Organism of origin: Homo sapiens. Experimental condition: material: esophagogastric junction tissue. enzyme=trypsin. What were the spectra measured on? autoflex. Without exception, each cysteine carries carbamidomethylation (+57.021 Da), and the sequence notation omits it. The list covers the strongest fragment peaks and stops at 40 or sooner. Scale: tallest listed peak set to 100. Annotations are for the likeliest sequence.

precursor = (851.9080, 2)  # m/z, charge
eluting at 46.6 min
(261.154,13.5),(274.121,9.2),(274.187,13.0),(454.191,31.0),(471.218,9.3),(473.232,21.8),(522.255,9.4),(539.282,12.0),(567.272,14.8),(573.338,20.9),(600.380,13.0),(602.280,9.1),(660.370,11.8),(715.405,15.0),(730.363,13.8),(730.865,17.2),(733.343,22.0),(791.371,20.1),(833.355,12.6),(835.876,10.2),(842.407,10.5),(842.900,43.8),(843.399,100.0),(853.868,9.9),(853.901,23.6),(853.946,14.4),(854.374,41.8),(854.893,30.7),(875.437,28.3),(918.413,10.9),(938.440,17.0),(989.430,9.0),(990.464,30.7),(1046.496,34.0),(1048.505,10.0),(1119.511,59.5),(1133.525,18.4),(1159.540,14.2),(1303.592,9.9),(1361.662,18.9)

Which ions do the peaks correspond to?
y2 (274.187) | y5 (600.380) | y6 (715.405) | y7 (875.437) | y8 (990.464) | y9 (1119.511) | b4 (471.218) | b4-NH3 (454.191) | b5-NH3 (567.272) | precursor-H2O²⁺ (842.900) | precursor-NH3²⁺ (843.399)

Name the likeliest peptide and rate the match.
QLNDIEDCDLNVVR
Confidence: 0.99
Lower-ranked matches: none

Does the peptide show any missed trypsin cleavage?
It has none.

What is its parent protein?
Proto-oncogene c-Rel (REL, Q04864), residues 136 to 149.